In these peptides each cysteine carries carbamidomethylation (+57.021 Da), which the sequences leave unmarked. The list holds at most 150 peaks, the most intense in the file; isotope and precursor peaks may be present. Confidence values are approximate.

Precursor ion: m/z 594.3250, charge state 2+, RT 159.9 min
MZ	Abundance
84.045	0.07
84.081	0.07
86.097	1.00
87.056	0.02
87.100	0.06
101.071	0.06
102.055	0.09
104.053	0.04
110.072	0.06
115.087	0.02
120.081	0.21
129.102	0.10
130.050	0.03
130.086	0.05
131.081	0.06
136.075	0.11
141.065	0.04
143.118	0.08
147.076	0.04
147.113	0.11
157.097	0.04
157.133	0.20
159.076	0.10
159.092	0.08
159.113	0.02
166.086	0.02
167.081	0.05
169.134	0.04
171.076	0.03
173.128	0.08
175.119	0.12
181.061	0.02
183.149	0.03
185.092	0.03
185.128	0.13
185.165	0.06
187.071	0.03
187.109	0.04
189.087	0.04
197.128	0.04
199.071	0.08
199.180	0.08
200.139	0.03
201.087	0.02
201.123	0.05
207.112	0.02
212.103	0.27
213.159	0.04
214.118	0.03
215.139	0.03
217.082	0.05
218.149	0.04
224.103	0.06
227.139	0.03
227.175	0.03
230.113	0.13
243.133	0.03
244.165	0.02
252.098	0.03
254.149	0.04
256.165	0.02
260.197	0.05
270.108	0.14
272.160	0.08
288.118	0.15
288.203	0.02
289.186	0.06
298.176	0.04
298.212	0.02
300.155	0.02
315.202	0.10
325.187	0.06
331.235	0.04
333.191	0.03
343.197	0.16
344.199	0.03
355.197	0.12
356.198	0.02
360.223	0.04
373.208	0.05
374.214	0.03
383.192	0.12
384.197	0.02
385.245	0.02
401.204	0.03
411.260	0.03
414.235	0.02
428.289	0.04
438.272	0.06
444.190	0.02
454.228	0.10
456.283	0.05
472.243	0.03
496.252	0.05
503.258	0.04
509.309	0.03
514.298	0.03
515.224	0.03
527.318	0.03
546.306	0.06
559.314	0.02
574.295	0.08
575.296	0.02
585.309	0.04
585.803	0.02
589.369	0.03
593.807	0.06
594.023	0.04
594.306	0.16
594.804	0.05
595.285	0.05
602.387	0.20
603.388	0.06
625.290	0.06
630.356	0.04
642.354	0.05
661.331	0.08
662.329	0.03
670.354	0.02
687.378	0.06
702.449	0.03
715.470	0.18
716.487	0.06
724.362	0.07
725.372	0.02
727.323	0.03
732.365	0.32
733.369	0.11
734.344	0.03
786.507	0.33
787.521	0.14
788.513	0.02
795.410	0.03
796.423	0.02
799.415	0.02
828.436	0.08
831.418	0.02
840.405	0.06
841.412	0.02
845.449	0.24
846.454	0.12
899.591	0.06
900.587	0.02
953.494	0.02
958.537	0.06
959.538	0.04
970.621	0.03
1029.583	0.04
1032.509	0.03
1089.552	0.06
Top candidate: ASALLADWAAAK [99%]
Chemical formula: C54H86N14O16
Theoretical neutral mass: 1186.6346 Da
Mass error: +0.7 ppm
Explained intensity: 45%
Backbone bonds with an ion: 10 of 11
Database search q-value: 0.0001
Precursor neutral mass: 1186.635 Da
Residues whose order the peaks leave open: A1-S2
What each peak is: 84.081 -> imm K-NH3, 86.097 -> imm L/I, 87.100 -> imm L/I iso1, 129.102 -> y1-H2O, 130.086 -> y1-NH3, 131.081 -> a2, 141.065 -> b2-H2O, 147.113 -> y1, 157.133 -> int(AL-CO), 159.076 -> b2, 159.092 -> imm W, 185.128 -> int(AL), 187.071 -> int(AD), 199.180 -> int(LL-CO), 200.139 -> y2-H2O, 201.123 -> y2-NH3, 212.103 -> b3-H2O, 214.118 -> int(AAA), 218.149 -> y2, 227.175 -> int(LL), 230.113 -> b3, 272.160 -> y3-NH3, 289.186 -> y3, 298.212 -> int(ALL), 300.155 -> int(LAD), 315.202 -> a4, 325.187 -> b4-H2O, 343.197 -> b4, 344.199 -> b4 iso1, 360.223 -> y4, 385.245 -> int(SALL), 428.289 -> a5, 438.272 -> b5-H2O, 444.190 -> int(ADWA), 456.283 -> b5, 509.309 -> b6-H2O, 527.318 -> b6, 546.306 -> y5, 661.331 -> y6, 662.329 -> y6 iso1, 732.365 -> y7, 733.369 -> y7 iso1, 845.449 -> y8, 846.454 -> y8 iso1, 958.537 -> y9, 959.538 -> y9 iso1

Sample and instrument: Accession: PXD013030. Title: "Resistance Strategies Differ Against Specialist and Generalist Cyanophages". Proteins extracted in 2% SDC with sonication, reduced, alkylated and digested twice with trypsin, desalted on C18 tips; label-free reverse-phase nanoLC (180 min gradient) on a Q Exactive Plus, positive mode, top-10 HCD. Sample conditions: organism: Synechococcus; treatment: cyanophage infection. Digestion of the proteins employed trypsin. Fragmentation technique: HCD.